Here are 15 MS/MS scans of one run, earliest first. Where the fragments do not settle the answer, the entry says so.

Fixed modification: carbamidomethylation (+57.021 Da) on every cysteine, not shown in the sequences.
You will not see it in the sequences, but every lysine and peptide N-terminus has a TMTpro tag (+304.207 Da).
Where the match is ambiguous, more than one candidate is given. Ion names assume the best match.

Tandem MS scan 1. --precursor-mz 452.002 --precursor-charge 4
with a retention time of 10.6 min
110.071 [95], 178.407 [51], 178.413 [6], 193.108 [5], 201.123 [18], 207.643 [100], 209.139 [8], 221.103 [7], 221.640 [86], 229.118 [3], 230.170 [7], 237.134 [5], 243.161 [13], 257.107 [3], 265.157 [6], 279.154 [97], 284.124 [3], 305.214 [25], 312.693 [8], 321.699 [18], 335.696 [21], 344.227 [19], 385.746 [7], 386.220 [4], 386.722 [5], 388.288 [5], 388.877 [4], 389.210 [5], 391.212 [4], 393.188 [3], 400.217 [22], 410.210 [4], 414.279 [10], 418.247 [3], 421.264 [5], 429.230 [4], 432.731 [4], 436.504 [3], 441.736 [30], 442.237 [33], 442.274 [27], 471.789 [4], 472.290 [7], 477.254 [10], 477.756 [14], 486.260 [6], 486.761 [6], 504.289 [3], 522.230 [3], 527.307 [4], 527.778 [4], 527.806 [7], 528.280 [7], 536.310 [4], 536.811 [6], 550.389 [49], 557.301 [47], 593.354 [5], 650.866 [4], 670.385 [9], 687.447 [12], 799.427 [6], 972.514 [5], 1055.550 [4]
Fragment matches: 550.389 [y2], 687.447 [y3], 344.227 [y3++], 442.274 [b1], 221.640 [b1++], 557.301 [b2], 279.154 [b2++], 670.385 [b3], 335.696 [b3++], 799.427 [b4], 400.217 [b4++], 486.260 [b6++], 391.212 [b4-H2O++], 441.736 [b5-H2O++], 477.254 [b6-H2O++], 414.279 [a1], 201.123 [int. DL-CO], 209.139 [int. HV-CO], 229.118 [int. DL], 237.134 [int. HV], 110.071 [H immonium], 305.214 [tag ion], 442.237 [b5-H2O++ isotope], 486.761 [b6++ isotope]
Top hit: HDLETAM(ox)HVK [confident]
Mods: oxidation on M7 | Intensity explained: 64% | Cleavages seen: 7 of 9 | Order taken from the database: T5-A6, V9-K10

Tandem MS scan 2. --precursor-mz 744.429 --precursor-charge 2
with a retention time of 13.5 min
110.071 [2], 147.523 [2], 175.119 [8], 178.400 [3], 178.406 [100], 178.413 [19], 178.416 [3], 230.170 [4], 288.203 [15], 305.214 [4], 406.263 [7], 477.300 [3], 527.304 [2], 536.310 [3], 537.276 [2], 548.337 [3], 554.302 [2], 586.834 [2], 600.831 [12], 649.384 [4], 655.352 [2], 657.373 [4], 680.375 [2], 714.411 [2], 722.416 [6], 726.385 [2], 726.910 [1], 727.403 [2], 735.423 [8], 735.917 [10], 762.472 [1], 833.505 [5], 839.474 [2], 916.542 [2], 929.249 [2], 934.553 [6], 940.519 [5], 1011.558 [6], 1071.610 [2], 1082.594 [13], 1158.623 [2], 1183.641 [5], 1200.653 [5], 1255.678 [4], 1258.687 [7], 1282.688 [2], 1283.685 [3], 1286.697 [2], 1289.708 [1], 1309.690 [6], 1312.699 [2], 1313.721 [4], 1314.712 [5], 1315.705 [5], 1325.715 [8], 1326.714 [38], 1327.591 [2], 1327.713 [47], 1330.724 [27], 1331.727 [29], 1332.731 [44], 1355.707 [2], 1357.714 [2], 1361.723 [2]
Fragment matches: 175.119 [y1], 288.203 [y2], 554.302 [y4], 655.352 [y5], 726.385 [y6], 839.474 [y7], 940.519 [y8], 1011.558 [y9], 1082.594 [y10], 406.263 [b1], 477.300 [b2], 548.337 [b3], 649.384 [b4], 762.472 [b5], 833.505 [b6], 934.553 [b7], 1071.610 [b8], 536.310 [b8++], 1200.653 [b9], 600.831 [b9++], 657.373 [b10++], 537.276 [y4-NH3], 916.542 [b7-H2O], 527.304 [b8-H2O++], 735.423 [prec-H2O++], 735.917 [prec-NH3++], 110.071 [H immonium], 305.214 [tag ion]
Top hit: TAATLATHELR [confident]
Mods: only the fixed ones | Intensity explained: 26% | Cleavages seen: 10 of 10 | Order taken from the database: none

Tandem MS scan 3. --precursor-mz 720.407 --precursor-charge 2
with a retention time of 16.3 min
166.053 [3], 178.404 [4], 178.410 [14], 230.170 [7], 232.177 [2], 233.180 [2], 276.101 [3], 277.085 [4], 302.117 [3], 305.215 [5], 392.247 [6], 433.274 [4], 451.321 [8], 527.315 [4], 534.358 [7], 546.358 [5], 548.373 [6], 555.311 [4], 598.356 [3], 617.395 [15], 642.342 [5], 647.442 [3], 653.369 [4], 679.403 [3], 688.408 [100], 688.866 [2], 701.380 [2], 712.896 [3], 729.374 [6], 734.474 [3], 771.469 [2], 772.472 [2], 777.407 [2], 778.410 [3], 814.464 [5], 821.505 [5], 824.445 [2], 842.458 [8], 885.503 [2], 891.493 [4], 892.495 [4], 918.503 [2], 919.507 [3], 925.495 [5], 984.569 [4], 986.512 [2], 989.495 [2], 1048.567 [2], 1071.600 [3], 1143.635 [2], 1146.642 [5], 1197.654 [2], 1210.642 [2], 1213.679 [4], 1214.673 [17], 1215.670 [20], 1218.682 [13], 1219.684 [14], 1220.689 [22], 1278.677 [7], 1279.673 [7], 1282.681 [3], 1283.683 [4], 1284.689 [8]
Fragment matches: 451.321 [y1], 598.356 [y2], 885.503 [y5], 1048.567 [y6], 392.247 [b1], 555.311 [b2], 642.342 [b3], 729.374 [b4], 842.458 [b5], 989.495 [b6], 534.358 [y2-CH4SO], 647.442 [y3-CH4SO], 734.474 [y4-CH4SO], 821.505 [y5-CH4SO], 984.569 [y6-CH4SO], 824.445 [b5-H2O], 925.495 [b6-CH4SO], 527.315 [a2], 701.380 [a4], 814.464 [a5], 688.408 [prec-CH4SO++], 305.215 [tag ion]
Top hit: SYSSLM(ox)K [fairly confident]
Mods: oxidation on M6 | Intensity explained: 44% | Cleavages seen: 6 of 6 | Order taken from the database: none

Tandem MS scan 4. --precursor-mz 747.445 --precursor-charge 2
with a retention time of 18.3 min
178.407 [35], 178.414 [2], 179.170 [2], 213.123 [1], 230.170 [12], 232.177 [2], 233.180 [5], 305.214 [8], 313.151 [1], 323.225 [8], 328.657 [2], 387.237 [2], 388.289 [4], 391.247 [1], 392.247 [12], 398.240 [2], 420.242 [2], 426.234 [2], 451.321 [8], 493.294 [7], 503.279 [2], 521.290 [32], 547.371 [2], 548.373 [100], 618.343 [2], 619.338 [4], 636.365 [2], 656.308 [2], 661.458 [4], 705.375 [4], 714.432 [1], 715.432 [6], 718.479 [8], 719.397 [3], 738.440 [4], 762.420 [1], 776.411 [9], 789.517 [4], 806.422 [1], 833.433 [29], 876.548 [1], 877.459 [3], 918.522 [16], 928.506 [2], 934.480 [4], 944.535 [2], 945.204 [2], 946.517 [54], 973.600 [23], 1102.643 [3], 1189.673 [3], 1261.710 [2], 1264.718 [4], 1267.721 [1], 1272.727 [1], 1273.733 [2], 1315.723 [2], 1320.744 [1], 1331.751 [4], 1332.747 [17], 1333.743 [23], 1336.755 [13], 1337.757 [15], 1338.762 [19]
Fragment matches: 451.321 [y1], 548.373 [y2], 661.458 [y3], 718.479 [y4], 789.517 [y5], 876.548 [y6], 973.600 [y7], 1102.643 [y8], 392.247 [b1], 521.290 [b2], 618.343 [b3], 705.375 [b4], 776.411 [b5], 833.433 [b6], 946.517 [b7], 503.279 [b2-H2O], 928.506 [b7-H2O], 493.294 [a2], 918.522 [a7], 738.440 [prec-H2O++], 313.151 [int. PSAG], 426.234 [int. PSAGI], 305.214 [tag ion]
Top hit: SEPSAGIPK [confident]
Mods: only the fixed ones | Intensity explained: 60% | Cleavages seen: 8 of 8 | Order taken from the database: none

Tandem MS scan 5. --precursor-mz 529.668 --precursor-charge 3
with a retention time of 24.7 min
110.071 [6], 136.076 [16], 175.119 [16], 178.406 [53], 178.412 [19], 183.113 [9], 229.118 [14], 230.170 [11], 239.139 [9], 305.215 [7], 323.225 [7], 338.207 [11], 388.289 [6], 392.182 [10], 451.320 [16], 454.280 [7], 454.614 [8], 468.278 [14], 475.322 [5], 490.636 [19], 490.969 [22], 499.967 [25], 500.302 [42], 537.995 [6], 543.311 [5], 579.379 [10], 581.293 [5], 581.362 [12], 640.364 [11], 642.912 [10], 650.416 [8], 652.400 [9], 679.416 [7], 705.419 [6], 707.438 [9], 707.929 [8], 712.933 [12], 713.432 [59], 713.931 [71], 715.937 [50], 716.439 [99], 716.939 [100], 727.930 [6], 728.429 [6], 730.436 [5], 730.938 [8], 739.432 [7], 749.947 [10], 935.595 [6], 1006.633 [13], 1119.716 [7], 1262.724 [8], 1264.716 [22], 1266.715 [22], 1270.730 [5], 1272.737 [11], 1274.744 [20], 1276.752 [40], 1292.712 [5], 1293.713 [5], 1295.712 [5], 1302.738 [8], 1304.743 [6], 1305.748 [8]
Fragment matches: 175.119 [y1], 935.595 [y5], 1006.633 [y6], 1119.716 [y7], 468.278 [b1], 581.362 [b2], 652.400 [b3], 739.432 [b4], 642.912 [b6++], 136.076 [Y immonium], 305.215 [tag ion]
Top hit: YIASLKQR [fairly confident]
Mods: only the fixed ones | Intensity explained: 11% | Cleavages seen: 6 of 7 | Order taken from the database: L5-K6

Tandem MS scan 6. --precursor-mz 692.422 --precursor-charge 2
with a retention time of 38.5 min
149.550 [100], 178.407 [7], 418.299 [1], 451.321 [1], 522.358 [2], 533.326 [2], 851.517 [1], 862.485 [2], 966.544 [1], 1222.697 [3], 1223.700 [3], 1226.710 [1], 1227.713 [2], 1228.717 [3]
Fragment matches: 451.321 [y1], 522.358 [y2], 851.517 [y5], 966.544 [y6], 418.299 [b1], 533.326 [b2], 862.485 [b5]
Top hit: LDELSAK [leaning]; or LDSIEAK [doubtful]
More than one sequence is compatible with the scan.

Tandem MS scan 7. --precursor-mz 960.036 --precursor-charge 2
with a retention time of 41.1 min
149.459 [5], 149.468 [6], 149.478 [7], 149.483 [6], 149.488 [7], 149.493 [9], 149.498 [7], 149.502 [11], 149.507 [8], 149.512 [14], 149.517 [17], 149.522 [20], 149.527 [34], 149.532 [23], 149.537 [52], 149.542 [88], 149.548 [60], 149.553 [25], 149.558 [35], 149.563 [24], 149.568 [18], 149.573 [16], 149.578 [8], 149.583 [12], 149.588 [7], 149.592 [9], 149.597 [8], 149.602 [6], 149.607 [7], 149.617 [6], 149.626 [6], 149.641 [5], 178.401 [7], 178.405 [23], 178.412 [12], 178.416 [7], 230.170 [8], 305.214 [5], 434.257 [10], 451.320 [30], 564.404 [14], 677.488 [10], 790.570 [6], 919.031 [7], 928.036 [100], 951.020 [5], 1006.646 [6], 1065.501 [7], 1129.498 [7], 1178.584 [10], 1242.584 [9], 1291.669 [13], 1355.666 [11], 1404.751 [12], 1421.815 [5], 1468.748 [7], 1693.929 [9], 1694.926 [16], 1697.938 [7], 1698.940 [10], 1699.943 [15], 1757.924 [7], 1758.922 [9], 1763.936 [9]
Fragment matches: 451.320 [y1], 564.404 [y2], 677.488 [y3], 790.570 [y4], 1006.646 [y6], 434.257 [b1], 1129.498 [b8], 1242.584 [b9], 1355.666 [b10], 1468.748 [b11], 1421.815 [y11-CH4SO], 1065.501 [b8-CH4SO], 1178.584 [b9-CH4SO], 1291.669 [b10-CH4SO], 1404.751 [b11-CH4SO], 928.036 [prec-CH4SO++], 305.214 [tag ion]
Top hit: EM(ox)SGSTSELLIK [fairly confident]
Mods: oxidation on M2 | Intensity explained: 27% | Cleavages seen: 6 of 11 | Order taken from the database: M2-T6, S7-E8

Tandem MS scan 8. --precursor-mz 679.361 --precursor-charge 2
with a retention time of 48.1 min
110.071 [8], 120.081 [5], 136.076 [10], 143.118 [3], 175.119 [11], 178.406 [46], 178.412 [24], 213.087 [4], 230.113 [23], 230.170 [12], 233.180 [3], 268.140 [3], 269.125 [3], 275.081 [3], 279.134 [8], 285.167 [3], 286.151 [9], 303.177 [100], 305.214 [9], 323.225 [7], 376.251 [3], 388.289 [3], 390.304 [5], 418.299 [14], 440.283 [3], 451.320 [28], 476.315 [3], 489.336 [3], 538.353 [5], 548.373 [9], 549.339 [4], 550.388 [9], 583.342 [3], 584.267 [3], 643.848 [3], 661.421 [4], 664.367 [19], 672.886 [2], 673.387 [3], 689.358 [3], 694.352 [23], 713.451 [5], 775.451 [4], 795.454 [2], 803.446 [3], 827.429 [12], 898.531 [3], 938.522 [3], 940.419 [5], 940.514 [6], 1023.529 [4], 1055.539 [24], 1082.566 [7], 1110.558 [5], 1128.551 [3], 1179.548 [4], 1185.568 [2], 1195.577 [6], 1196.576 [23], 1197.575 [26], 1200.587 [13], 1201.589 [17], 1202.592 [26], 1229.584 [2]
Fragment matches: 175.119 [y1], 303.177 [y2], 694.352 [y5], 940.419 [y7], 418.299 [b1], 549.339 [b2], 664.367 [b3], 827.429 [b4], 940.514 [b5], 1055.539 [b6], 285.167 [y2-H2O], 286.151 [y2-NH3], 390.304 [a1], 136.076 [Y immonium], 305.214 [tag ion]
Top hit: LMDYIDQR [confident]
Mods: only the fixed ones | Intensity explained: 39% | Cleavages seen: 7 of 7 | Order taken from the database: none

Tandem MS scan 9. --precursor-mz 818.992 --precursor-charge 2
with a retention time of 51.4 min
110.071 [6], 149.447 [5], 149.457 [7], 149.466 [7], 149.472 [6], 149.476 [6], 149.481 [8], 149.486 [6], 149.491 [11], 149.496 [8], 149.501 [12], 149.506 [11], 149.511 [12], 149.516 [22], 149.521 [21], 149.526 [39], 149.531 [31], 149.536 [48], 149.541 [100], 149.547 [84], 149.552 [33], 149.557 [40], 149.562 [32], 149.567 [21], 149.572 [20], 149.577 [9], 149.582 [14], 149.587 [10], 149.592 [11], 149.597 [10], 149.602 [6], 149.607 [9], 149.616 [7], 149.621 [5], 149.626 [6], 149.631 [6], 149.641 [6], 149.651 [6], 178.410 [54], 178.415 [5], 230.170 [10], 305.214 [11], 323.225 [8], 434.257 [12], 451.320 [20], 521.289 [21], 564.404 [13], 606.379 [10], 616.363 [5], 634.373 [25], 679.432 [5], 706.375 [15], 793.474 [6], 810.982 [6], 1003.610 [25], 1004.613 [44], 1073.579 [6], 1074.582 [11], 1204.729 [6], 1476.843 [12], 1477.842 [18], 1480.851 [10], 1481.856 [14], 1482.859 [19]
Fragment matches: 451.320 [y1], 564.404 [y2], 679.432 [y3], 793.474 [y4], 1003.610 [y6], 434.257 [b1], 521.289 [b2], 634.373 [b3], 1073.579 [b7], 616.363 [b3-H2O], 606.379 [a3], 305.214 [tag ion]
Top hit: ESIPLNDLK [fairly confident]
Mods: only the fixed ones | Intensity explained: 14% | Cleavages seen: 7 of 8 | Order taken from the database: P4-L5

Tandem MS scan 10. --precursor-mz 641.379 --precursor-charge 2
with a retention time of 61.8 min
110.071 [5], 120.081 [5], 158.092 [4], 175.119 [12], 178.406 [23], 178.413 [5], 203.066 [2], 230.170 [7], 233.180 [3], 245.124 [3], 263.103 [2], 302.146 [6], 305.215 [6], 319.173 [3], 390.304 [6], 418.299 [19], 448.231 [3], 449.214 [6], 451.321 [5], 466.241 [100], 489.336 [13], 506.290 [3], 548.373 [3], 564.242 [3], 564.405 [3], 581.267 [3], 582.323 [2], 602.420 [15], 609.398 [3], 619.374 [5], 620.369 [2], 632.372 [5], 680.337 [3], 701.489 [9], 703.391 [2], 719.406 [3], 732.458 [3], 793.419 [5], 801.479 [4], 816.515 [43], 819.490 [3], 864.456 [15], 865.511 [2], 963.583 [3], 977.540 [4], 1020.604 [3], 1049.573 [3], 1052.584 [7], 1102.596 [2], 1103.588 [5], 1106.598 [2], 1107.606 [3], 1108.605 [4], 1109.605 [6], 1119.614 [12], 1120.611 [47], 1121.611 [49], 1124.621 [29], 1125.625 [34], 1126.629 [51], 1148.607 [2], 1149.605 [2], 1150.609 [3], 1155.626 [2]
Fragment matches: 175.119 [y1], 319.173 [y3], 466.241 [y4], 581.267 [y5], 680.337 [y6], 793.419 [y7], 864.456 [y8], 418.299 [b1], 489.336 [b2], 602.420 [b3], 701.489 [b4], 816.515 [b5], 963.583 [b6], 1020.604 [b7], 158.092 [y1-NH3], 245.124 [y2-NH3], 302.146 [y3-NH3], 448.231 [y4-H2O], 449.214 [y4-NH3], 564.242 [y5-NH3], 390.304 [a1], 632.372 [prec-H2O++], 263.103 [int. DF], 120.081 [F immonium], 305.215 [tag ion]
Top hit: LALVDFGSR [confident]
Mods: only the fixed ones | Intensity explained: 45% | Cleavages seen: 8 of 8 | Order taken from the database: none

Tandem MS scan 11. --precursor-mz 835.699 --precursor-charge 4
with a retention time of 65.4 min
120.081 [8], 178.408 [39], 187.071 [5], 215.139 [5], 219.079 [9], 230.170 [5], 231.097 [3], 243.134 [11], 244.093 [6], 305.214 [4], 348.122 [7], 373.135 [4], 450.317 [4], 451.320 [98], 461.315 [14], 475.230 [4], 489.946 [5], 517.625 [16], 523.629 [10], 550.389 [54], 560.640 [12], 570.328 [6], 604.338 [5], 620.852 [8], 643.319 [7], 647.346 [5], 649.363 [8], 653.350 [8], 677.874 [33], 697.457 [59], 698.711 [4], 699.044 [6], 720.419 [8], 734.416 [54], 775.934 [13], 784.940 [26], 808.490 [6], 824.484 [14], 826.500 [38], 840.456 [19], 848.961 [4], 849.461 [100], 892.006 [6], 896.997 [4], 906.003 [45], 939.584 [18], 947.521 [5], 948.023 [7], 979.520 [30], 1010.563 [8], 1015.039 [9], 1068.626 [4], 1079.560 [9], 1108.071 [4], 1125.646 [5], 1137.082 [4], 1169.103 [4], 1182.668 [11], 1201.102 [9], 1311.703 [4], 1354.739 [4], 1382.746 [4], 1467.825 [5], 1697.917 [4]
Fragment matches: 451.320 [y1], 550.389 [y2], 697.457 [y3], 826.500 [y4], 939.584 [y5], 1068.626 [y6], 1125.646 [y7], 1182.668 [y8], 1311.703 [y9], 1382.746 [y10], 461.315 [b1], 570.328 [b8++], 620.852 [b9++], 649.363 [b10++], 1354.739 [b11], 677.874 [b11++], 1467.825 [b12], 734.416 [b12++], 784.940 [b13++], 1697.917 [b14], 849.461 [b14++], 906.003 [b15++], 979.520 [b16++], 1015.039 [b17++], 1079.560 [b18++], 1108.071 [b19++], 1201.102 [b21++], 808.490 [y4-H2O], 775.934 [b13-H2O++], 840.456 [b14-H2O++], 896.997 [b15-H2O++], 187.071 [int. EG], 215.139 [int. IT], 219.079 [int. M(ox)A], 231.097 [int. TE], 243.134 [int. EI], 244.093 [int. EGG], 348.122 [int. M(ox)AE], 373.135 [int. EGGE], 120.081 [F immonium], 305.214 [tag ion]
Top hit: RPPPSSVNTGGITEIM(ox)AEGGELEFVK [confident]
Mods: oxidation on M16 | Intensity explained: 80% | Cleavages seen: 19 of 25 | Order taken from the database: P2-N8

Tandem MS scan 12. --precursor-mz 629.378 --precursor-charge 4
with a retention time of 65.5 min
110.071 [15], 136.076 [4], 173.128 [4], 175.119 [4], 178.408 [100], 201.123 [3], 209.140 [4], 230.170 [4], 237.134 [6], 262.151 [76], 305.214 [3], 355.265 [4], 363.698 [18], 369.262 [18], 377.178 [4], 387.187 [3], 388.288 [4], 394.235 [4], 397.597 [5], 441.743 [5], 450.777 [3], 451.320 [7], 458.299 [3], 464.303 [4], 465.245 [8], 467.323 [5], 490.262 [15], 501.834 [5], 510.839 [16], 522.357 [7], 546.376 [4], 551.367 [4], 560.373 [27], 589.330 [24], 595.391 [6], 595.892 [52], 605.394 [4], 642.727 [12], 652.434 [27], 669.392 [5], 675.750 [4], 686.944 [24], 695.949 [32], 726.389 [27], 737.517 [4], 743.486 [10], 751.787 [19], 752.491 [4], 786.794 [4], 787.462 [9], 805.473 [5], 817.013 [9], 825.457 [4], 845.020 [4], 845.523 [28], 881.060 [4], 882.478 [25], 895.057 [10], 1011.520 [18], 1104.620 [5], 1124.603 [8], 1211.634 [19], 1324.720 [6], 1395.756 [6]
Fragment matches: 175.119 [y1], 262.151 [y2], 377.178 [y3], 490.262 [y4], 589.330 [y5], 726.389 [y6], 363.698 [y6++], 825.457 [y7], 882.478 [y8], 441.743 [y8++], 1011.520 [y9], 1124.603 [y10], 1211.634 [y11], 1324.720 [y12], 1395.756 [y13], 737.517 [b1], 369.262 [b1++], 467.323 [b3++], 510.839 [b4++], 560.373 [b5++], 595.892 [b6++], 652.434 [b7++], 695.949 [b8++], 752.491 [b9++], 817.013 [b10++], 845.523 [b11++], 895.057 [b12++], 642.727 [b13+++], 675.750 [b14+++], 751.787 [b16+++], 501.834 [b4-H2O++], 551.367 [b5-H2O++], 686.944 [b8-H2O++], 743.486 [b9-H2O++], 173.128 [int. IS-CO], 201.123 [int. IS], 209.140 [int. VH-CO], 237.134 [int. VH], 387.187 [int. SLEG], 465.245 [int. HVID], 110.071 [H immonium], 305.214 [tag ion]
Top hit: KPVSVAISLEGVHVIDSR [confident]
Mods: only the fixed ones | Intensity explained: 76% | Cleavages seen: 16 of 17 | Order taken from the database: P2-V3

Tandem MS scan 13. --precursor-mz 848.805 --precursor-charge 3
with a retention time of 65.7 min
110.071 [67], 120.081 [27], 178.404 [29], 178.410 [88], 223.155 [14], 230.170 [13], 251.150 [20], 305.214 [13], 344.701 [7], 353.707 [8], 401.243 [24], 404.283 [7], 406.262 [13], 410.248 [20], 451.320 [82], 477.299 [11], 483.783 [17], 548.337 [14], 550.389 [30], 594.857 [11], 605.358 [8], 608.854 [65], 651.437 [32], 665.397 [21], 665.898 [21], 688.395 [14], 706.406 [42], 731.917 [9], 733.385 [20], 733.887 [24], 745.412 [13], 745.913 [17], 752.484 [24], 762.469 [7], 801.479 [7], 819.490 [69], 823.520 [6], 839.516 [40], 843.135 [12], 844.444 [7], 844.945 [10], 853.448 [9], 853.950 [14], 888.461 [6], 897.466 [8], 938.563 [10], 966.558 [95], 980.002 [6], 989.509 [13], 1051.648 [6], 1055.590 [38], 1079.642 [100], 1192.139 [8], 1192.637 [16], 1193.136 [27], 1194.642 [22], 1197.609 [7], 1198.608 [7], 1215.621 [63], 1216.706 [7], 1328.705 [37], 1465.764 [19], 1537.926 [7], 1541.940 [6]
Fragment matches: 451.320 [y1], 550.389 [y2], 651.437 [y3], 752.484 [y4], 839.516 [y5], 1055.590 [y7], 1215.621 [y8], 1328.705 [y9], 1465.764 [y10], 733.385 [y10++], 406.262 [b1], 477.299 [b2], 548.337 [b3], 605.358 [b4], 706.406 [b5], 819.490 [b6], 966.558 [b7], 1079.642 [b8], 1216.706 [b9], 608.854 [b9++], 665.397 [b10++], 745.412 [b11++], 853.448 [b13++], 1197.609 [y8-H2O], 688.395 [b5-H2O], 801.479 [b6-H2O], 844.444 [b13-H2O++], 938.563 [a7], 1051.648 [a8], 843.135 [prec-NH3+++], 223.155 [int. IH-CO], 251.150 [int. IH], 110.071 [H immonium], 120.081 [F immonium], 305.214 [tag ion], 665.898 [b10++ isotope], 733.887 [y10++ isotope], 745.913 [b11++ isotope], 844.945 [b13-H2O++ isotope], 853.950 [b13++ isotope], 1198.608 [y8-H2O isotope]
Top hit: TAAGTLFIHLCSESTTVK [confident]
Mods: only the fixed ones | Intensity explained: 76% | Cleavages seen: 16 of 17 | Order taken from the database: S12-E13

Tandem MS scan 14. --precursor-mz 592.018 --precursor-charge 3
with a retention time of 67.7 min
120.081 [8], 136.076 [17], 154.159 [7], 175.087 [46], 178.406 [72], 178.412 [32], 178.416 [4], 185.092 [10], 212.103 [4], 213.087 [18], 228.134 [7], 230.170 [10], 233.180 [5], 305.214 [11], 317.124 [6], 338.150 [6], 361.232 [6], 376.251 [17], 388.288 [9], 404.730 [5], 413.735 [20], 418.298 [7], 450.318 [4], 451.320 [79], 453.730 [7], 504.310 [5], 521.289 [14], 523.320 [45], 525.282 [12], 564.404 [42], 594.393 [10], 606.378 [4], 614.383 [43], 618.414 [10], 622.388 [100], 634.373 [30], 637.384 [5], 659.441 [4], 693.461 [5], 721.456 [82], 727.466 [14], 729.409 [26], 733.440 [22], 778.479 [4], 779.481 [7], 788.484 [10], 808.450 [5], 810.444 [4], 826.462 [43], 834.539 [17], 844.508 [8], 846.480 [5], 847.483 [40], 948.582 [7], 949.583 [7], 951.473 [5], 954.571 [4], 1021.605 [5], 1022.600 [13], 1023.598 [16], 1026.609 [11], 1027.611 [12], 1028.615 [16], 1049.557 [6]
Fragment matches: 451.320 [y1], 614.383 [y2], 729.409 [y3], 826.462 [y4], 413.735 [y4++], 376.251 [b1], 523.320 [b2], 622.388 [b3], 721.456 [b4], 834.539 [b5], 948.582 [b6], 808.450 [y4-H2O], 404.730 [y4-H2O++], 1028.615 [b7-NH3], 594.393 [a3], 693.461 [a4], 185.092 [int. PD-CO], 212.103 [int. NP], 213.087 [int. PD], 228.134 [int. LN], 120.081 [F immonium], 136.076 [Y immonium], 305.214 [tag ion], 949.583 [b6 isotope]
Top hit: AFVVLNPDYK [confident]
Mods: only the fixed ones | Intensity explained: 53% | Cleavages seen: 9 of 9 | Order taken from the database: none

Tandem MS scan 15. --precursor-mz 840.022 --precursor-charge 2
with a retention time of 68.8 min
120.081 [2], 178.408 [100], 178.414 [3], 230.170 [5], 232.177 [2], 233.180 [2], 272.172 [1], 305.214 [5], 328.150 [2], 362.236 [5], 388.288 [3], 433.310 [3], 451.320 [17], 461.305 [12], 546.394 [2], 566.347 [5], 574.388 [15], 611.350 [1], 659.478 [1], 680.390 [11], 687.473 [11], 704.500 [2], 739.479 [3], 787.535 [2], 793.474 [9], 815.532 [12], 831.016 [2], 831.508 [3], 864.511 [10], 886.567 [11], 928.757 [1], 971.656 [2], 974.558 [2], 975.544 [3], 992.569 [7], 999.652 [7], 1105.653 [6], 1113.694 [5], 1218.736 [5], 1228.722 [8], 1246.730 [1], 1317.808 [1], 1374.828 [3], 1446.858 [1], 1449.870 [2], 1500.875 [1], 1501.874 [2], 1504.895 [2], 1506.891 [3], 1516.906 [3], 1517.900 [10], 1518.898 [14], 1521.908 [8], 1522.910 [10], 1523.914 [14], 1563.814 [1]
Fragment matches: 451.320 [y1], 566.347 [y2], 680.390 [y3], 793.474 [y4], 864.511 [y5], 992.569 [y6], 1105.653 [y7], 1218.736 [y8], 1317.808 [y9], 362.236 [b1], 461.305 [b2], 574.388 [b3], 687.473 [b4], 815.532 [b5], 886.567 [b6], 999.652 [b7], 1113.694 [b8], 1228.722 [b9], 974.558 [y6-H2O], 975.544 [y6-NH3], 433.310 [a2], 546.394 [a3], 659.478 [a4], 787.535 [a5], 971.656 [a7], 831.016 [prec-H2O++], 831.508 [prec-NH3++], 305.214 [tag ion]
Top hit: GVLLQALNDK [confident]
Mods: only the fixed ones | Intensity explained: 48% | Cleavages seen: 9 of 9 | Order taken from the database: none

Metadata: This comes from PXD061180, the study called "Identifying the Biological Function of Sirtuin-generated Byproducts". Organism(s): Homo sapiens. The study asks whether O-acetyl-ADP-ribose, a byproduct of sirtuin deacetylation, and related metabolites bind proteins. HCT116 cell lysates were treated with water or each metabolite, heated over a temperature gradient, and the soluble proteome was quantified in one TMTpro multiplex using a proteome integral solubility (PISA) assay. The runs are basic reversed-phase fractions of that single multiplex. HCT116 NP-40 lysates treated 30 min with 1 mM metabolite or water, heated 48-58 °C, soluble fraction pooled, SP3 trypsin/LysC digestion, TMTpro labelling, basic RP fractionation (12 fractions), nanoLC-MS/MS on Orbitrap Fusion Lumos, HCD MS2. Sample conditions: strain: HCT116; material: cell lysate; extract: soluble fraction after 48-58 °C heat gradient; multiplexed treatments: water control, O-acetyl-ADP-ribose, ADP-ribose, nicotinamide, NAD, AMP (1 mM each). Protein cleavage by trypsin. Instrument: Orbitrap Fusion Lumos (fragmentation by HCD).